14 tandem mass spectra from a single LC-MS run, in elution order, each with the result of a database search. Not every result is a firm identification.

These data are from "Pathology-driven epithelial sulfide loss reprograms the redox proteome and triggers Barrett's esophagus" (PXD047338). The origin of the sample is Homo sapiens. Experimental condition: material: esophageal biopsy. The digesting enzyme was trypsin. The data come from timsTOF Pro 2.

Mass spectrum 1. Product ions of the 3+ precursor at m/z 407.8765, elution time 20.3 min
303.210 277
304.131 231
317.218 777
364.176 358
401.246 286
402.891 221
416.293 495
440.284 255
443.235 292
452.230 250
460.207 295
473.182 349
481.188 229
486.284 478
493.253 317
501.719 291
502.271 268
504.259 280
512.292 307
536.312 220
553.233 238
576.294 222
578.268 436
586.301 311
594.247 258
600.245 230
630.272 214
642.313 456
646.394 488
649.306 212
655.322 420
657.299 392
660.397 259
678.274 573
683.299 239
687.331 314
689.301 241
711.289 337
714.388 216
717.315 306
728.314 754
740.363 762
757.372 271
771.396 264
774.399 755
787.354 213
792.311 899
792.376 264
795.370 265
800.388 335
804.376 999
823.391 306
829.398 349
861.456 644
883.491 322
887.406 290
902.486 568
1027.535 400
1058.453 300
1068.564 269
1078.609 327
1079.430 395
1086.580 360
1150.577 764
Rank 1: AM(+15.99)TKDN(+0.98)NLLGK
How sure: fairly high
Alternatives: AM(+15.99)TKDNN(+0.98)LLGK - very low
Chemical formula: C50H88N14O19S
Calculated monoisotopic mass: 1220.6071 Da
Share of listed intensity explained: 27%
Annotated peaks (top candidate): 317.218 = y3 +LGK | 774.399 = y7 | 902.486 = y8 +K | 502.271 = y9(2+) +T | 1150.577 = y10 +M(+15.99) | 678.274 = b6 | 792.311 = b7 +N | 757.372 = y7-NH3 | 443.235 = y8-NH3(2+) | 1086.580 = y10-CH4SO | 728.314 = b7-CH4SO | 887.406 = b8-H2O

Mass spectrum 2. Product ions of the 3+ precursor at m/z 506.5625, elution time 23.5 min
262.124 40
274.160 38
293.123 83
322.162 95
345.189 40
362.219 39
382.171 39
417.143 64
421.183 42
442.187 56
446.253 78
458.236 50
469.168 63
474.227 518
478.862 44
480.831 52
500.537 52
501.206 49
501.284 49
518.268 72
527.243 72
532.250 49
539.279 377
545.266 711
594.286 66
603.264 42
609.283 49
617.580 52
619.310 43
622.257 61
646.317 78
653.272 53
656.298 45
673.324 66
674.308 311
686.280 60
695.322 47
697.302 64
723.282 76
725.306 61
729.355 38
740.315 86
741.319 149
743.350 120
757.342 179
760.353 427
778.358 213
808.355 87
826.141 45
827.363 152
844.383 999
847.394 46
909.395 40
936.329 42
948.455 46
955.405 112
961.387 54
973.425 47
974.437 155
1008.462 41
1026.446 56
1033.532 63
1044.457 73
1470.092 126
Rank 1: SRTEAESW(+31.99)YQTK
How sure: fairly high
Chemical formula: C64H96N18O25
Calculated monoisotopic mass: 1516.6794 Da
Share of listed intensity explained: 54%
Annotated peaks: 539.279 = y4 | 757.342 = y5 +W(+31.99) | 844.383 = y6 +S | 973.425 = y7 +E | 1044.457 = y8 +A | 345.189 = b3 +SRT | 474.227 = b4 +E | 545.266 = b5 +A | 674.308 = b6 +E | 740.315 = y5-NH3 | 827.363 = y6-NH3 | 955.405 = y7-H2O | 1026.446 = y8-H2O | 656.298 = b6-H2O | 961.387 = b8-H2O | 646.317 = a6 | 458.236 = RTEA internal | 469.168 = SW(+31.99)Y internal

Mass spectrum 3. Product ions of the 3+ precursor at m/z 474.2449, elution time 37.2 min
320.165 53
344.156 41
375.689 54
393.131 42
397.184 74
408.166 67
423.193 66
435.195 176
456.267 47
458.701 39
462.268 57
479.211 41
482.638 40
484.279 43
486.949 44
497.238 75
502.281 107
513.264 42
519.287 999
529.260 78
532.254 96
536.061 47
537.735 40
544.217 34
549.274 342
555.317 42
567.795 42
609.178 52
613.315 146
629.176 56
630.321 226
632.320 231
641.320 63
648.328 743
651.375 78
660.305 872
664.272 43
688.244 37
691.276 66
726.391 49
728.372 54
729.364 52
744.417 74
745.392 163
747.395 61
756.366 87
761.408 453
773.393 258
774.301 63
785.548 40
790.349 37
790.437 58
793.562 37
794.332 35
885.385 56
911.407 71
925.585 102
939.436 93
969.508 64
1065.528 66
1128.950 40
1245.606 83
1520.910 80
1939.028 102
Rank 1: YRDPQLEGSLSR
How sure: high
Chemical formula: C60H97N19O21
Calculated monoisotopic mass: 1419.7106 Da
Share of listed intensity explained: 54%
Annotated peaks: 462.268 = y4 | 519.287 = y5 +G | 648.328 = y6 +E | 761.408 = y7 +L | 435.195 = b3 +YRD | 532.254 = b4 +P | 660.305 = b5 +Q | 773.393 = b6 +L | 630.321 = y6-H2O | 969.508 = y9-NH3 | 756.366 = b6-NH3 | 745.392 = a6

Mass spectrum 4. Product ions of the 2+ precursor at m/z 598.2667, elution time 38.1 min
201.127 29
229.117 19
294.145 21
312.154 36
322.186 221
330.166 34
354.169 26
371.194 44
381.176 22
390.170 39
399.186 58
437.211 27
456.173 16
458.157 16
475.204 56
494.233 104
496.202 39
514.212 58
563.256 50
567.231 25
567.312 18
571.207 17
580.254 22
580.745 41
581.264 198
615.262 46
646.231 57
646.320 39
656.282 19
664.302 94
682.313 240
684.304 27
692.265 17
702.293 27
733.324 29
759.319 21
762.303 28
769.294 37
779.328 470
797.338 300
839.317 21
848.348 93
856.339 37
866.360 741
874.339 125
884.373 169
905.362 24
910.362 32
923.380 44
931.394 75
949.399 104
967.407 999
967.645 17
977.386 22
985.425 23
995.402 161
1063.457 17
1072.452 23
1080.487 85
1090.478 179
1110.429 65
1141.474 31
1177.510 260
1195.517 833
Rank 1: DITSD(-18.01)TSGDFR
How sure: medium
Alternatives: DITS(-18.01)DTSGDFR - very low
Annotated peaks (top candidate): 322.186 = y2 +FR | 437.211 = y3 +D | 494.233 = y4 +G | 581.264 = y5 +S | 682.313 = y6 +T | 779.328 = y7 +D(-18.01) | 390.170 = y7(2+) | 866.360 = y8 +S | 967.407 = y9 +T | 1080.487 = y10 +I | 229.117 = b2 +DI | 330.166 = b3 +T | 514.212 = b5 +SD(-18.01) | 615.262 = b6 +T | 702.293 = b7 +S | 759.319 = b8 +G | 874.339 = b9 +D | 563.256 = y5-H2O | 664.302 = y6-H2O | 762.303 = y7-NH3 | 848.348 = y8-H2O | 949.399 = y9-H2O | 475.204 = y9-H2O(2+) | 1063.457 = y10-NH3 | 312.154 = b3-H2O | 399.186 = b4-H2O | 496.202 = b5-H2O | 1195.517 = precursor

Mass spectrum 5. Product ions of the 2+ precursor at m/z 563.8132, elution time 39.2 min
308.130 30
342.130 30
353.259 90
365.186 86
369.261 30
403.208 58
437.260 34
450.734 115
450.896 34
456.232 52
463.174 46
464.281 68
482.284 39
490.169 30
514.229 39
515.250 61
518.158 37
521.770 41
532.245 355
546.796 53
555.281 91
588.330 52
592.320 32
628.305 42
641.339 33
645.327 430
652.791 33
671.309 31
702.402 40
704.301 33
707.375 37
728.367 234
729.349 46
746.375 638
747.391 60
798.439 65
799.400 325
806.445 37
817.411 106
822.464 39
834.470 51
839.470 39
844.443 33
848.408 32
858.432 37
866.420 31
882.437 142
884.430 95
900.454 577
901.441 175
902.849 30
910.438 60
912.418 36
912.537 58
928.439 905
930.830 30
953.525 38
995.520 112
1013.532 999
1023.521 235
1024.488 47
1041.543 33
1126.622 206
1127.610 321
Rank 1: no peptide assigned

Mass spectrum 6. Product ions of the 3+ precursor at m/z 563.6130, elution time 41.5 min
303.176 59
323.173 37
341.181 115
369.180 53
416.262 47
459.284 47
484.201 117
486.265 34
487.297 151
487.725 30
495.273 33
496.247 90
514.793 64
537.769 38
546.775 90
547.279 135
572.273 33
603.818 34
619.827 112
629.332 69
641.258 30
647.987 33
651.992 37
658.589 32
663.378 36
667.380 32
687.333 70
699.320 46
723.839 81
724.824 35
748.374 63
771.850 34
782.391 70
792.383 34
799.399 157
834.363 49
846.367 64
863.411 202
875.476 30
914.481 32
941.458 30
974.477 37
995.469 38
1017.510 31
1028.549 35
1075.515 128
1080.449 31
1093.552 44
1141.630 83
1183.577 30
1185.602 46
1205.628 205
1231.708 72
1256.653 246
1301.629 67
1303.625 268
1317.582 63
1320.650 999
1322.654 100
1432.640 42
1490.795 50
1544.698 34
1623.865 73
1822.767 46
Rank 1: (-18.01)-ETGVDLTKDNM(+15.99)ALQR
How sure: medium
Annotated peaks: 303.176 = y2 +QR | 416.262 = y3 +L | 487.297 = y4 +A | 748.374 = y6 +NM(+15.99) | 863.411 = y7 +D | 496.247 = y8(2+) +K | 546.775 = y9(2+) +T | 1205.628 = y10 +L | 1320.650 = y11 +D | 369.180 = b4 | 484.201 = b5 +D | 941.458 = b9 | 799.399 = y7-CH4SO | 846.367 = y7-NH3 | 974.477 = y8-NH3 | 1028.549 = y9-CH4SO | 1075.515 = y9-NH3 | 537.769 = y9-H2O(2+) | 1141.630 = y10-CH4SO | 1256.653 = y11-CH4SO | 1303.625 = y11-NH3 | 1322.654 = b13-CH4SO | 341.181 = a4

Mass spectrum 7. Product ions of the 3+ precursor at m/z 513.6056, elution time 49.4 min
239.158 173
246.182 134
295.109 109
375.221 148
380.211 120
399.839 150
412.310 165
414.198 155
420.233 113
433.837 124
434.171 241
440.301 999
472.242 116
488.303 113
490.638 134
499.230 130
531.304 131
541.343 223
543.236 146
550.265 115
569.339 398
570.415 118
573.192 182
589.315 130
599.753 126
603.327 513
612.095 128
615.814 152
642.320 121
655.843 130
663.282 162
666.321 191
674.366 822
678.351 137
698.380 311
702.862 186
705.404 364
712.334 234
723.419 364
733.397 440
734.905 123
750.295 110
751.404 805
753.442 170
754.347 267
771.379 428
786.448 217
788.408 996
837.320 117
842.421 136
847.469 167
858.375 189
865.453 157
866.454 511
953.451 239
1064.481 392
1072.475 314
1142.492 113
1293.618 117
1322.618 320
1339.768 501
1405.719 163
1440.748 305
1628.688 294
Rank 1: VRALEE(-18.01)ANADLEVK
How sure: medium
Annotated peaks: 246.182 = y2 +VK | 375.221 = y3 +E | 488.303 = y4 +L | 603.327 = y5 +D | 674.366 = y6 +A | 788.408 = y7 +N | 550.265 = y10(2+) +EE(-18.01)A | 642.320 = y12(2+) +AL | 440.301 = b4 | 569.339 = b5 +E | 751.404 = b7 +E(-18.01)A | 865.453 = b8 +N | 1293.618 = b12 | 771.379 = y7-NH3 | 842.421 = y8-NH3 | 953.451 = y9-NH3 | 733.397 = b7-H2O | 541.343 = a5 | 414.198 = NADL internal

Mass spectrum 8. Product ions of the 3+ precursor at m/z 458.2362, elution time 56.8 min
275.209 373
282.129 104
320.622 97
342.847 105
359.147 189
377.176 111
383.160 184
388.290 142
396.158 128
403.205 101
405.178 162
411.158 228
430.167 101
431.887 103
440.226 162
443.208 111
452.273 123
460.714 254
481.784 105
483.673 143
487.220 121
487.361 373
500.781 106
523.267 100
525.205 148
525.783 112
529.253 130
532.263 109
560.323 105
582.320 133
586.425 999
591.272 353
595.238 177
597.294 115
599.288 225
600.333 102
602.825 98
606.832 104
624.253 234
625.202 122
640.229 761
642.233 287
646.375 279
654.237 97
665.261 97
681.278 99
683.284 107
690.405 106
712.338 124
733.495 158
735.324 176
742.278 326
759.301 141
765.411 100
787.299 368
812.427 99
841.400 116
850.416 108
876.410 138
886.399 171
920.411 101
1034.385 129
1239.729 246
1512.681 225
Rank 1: TAAENEFVVLKK + an aluminium ion in place of three protons (+23.958 Da) (site open)
How sure: fairly high
Annotated peaks: 275.209 = y2 +KK | 388.290 = y3 +L | 487.361 = y4 +V | 586.425 = y5 +V | 733.495 = y6 +F | 500.781 = y8(2+) +NE(+23.96) | 487.220 = b5 | 787.299 = b7 +E(+23.96)F

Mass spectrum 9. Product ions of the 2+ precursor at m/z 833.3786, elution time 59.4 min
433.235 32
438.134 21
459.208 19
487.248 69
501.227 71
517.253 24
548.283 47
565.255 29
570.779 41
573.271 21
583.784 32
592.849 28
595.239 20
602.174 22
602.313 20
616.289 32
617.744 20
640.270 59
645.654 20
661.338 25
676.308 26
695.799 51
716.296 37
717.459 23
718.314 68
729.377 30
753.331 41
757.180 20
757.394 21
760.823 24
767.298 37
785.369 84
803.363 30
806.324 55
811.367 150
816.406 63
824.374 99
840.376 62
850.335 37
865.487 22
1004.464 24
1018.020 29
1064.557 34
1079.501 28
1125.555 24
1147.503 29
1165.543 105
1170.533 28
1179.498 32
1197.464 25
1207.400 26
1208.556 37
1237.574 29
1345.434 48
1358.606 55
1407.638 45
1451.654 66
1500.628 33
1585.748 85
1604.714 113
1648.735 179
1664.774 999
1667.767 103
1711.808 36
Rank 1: VDTNAPDLSLEGPEGK and an aluminium ion in place of three protons (+23.958 Da), position not fixed by the fragments
How sure: low
Annotated peaks: 487.248 = y5 | 616.289 = y6 +E | 729.377 = y7 +L | 816.406 = y8 +S | 1451.654 = y14 | 501.227 = b5 | 1179.498 = b11 | 1147.503 = y11-H2O | 824.374 = precursor-H2O(2+)

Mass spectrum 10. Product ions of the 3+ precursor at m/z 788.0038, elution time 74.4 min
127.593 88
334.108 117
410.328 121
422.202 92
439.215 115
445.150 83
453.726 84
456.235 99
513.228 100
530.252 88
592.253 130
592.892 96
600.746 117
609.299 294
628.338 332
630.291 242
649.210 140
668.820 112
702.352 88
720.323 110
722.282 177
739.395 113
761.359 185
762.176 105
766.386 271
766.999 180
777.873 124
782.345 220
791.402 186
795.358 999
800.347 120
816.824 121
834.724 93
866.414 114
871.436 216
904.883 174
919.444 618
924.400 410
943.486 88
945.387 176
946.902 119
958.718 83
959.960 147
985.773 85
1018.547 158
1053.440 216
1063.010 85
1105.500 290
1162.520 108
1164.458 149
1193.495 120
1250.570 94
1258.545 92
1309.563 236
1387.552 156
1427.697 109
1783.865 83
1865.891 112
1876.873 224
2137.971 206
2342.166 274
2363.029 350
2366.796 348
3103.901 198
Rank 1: AFVHW(+15.99)YVGEGM(+15.99)EEGEFSEAR
How sure: very low
Annotated peaks: 609.299 = y5 | 795.358 = y7 +GE | 924.400 = y8 +E | 1053.440 = y9 +E | 600.746 = y10(2+) +M(+15.99) | 722.282 = y13(2+) +GEG | 919.444 = b7 | 1105.500 = b9 +GE | 1162.520 = b10 +G | 1309.563 = b11 +M(+15.99) | 720.323 = y6-H2O | 1193.495 = y11-CH4SO | 945.387 = y16-H2O(2+)

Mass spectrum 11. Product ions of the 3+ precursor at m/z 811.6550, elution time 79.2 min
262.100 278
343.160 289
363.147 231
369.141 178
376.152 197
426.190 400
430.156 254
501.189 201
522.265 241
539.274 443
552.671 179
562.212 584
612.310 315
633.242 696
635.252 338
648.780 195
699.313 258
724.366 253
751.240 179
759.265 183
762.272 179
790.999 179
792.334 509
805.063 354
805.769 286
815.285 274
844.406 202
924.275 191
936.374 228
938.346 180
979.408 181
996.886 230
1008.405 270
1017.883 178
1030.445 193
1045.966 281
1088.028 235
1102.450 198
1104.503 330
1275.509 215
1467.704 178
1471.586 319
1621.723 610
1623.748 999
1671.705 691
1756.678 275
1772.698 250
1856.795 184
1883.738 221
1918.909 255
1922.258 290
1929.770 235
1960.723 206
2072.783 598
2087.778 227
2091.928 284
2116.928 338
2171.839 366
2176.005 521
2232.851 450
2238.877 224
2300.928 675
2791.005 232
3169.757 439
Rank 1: DNLTLWTSDTQGDEAEAGEGGEN with an aluminium ion in place of three protons (+23.958 Da); the site is not settled
How sure: low
Annotated peaks: 262.100 = y2 +EN | 376.152 = y4 +GG | 562.212 = y6 +GE | 633.242 = y7 +A | 343.160 = b3 +DNL | 844.406 = b7 | 1471.586 = b13 | 2171.839 = b21 | 2300.928 = b22 +E | 2072.783 = y20-H2O | 426.190 = b4-H2O | 539.274 = b5-H2O | 430.156 = QGDE internal

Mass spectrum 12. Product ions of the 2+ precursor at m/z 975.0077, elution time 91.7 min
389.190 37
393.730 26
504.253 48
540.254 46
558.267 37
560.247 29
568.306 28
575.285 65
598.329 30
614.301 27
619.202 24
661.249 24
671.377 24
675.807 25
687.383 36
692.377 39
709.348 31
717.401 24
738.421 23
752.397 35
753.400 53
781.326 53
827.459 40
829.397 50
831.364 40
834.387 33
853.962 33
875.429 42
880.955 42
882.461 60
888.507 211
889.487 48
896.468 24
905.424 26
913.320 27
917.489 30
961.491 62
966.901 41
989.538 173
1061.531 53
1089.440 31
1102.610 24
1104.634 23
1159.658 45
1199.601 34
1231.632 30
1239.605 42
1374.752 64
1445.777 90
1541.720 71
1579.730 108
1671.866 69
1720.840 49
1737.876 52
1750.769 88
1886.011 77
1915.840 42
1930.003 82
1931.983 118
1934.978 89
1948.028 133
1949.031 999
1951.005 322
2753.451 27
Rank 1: SVGM(+15.99)IAGGTGITPM(+31.99)LQVIR
How sure: very low
Annotated peaks: 888.507 = y7 | 989.538 = y8 +T | 1102.610 = y9 +I | 1159.658 = y10 +G | 1374.752 = y13 +GGT | 1445.777 = y14 +A | 504.253 = b5 | 575.285 = b6 +A | 1061.531 = b12 | 568.306 = b7-CH4SO | 614.301 = b7-H2O | 829.397 = b10-H2O | 1949.031 = precursor

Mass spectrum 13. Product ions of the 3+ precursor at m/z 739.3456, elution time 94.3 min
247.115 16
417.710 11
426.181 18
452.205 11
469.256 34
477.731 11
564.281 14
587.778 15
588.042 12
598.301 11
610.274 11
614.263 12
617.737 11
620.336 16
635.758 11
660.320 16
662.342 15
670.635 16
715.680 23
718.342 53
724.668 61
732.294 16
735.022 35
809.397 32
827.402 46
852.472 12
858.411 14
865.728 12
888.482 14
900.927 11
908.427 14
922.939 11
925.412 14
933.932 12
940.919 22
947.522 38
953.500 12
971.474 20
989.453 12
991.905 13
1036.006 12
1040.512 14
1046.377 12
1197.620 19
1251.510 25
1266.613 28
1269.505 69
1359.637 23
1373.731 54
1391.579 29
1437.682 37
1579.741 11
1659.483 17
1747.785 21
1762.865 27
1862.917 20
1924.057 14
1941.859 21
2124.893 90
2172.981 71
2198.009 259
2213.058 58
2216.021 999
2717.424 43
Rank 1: unknown

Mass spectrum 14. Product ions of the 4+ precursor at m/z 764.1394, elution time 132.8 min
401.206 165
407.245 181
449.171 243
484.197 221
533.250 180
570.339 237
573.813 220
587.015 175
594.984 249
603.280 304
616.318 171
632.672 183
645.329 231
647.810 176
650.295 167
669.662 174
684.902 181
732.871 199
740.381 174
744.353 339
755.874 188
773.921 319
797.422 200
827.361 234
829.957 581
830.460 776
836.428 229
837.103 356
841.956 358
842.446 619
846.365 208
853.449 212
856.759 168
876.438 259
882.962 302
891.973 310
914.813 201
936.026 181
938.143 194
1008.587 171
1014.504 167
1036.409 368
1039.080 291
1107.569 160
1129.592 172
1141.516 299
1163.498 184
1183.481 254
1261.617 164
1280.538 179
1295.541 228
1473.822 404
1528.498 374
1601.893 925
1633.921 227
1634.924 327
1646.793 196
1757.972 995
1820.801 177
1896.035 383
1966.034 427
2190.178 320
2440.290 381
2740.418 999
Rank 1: ELASQPDVDGFLVGGASLKPEFVDIINAK, carrying an aluminium ion in place of three protons (+23.958 Da) at an undetermined site
How sure: low
Annotated peaks: 1473.822 = y13 | 1601.893 = y15 +GA | 829.957 = y16(2+) +G | 1757.972 = y17 +V | 936.026 = y18(2+) +L | 2190.178 = y21 +DGF | 842.446 = y24(3+) +PD(+23.96)V | 2740.418 = y26 +SQ | 401.206 = b4 | 1036.409 = b10 | 1183.481 = b11 +F | 684.902 = y12-H2O(2+) | 846.365 = b8-H2O | 830.460 = y16(2+) isotope